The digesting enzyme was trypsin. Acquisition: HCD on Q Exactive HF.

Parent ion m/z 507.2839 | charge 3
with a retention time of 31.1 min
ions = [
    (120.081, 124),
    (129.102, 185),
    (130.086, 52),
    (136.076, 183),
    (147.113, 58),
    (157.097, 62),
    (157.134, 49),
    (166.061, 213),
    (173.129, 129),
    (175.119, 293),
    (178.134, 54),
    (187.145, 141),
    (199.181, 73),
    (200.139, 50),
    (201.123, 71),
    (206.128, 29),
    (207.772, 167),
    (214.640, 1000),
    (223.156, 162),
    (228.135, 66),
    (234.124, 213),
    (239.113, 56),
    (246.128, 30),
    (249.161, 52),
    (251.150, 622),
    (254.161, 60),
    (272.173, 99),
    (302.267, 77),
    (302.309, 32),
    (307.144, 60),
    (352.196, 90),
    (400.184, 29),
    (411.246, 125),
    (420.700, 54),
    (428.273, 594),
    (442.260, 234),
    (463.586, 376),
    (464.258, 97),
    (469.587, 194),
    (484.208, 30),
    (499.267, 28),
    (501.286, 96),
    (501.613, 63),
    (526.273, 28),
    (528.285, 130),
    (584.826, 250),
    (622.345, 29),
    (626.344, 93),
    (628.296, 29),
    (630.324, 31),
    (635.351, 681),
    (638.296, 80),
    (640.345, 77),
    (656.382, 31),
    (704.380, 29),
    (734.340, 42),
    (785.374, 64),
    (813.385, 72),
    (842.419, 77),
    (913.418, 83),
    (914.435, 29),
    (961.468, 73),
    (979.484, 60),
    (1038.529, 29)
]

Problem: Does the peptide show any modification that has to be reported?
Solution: No modifications to list.

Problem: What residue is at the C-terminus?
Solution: R (arginine).

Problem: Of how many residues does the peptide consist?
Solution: It has 13 residues.

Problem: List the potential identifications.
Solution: {"LHTLGDNLLDPRR": "almost certain, 99%"}

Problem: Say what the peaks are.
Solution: [(175.119, "y(1)"), (200.139, "internal NL-CO"), (206.128, "y(3)-NH3²⁺"), (214.640, "y(3)²⁺"), (223.156, "a(2)"), (228.135, "internal NL"), (239.113, "internal HT"), (251.150, "b(2)"), (254.161, "internal PR"), (352.196, "b(3)"), (400.184, "internal LGDN"), (411.246, "y(3)-NH3"), (428.273, "y(3)"), (442.260, "y(7)²⁺"), (469.587, "y(12)³⁺"), (526.273, "y(4)-NH3"), (528.285, "y(9)²⁺"), (584.826, "y(10)²⁺"), (626.344, "y(11)-H2O²⁺"), (635.351, "y(11)²⁺"), (656.382, "y(5)"), (1038.529, "y(9)-NH3")]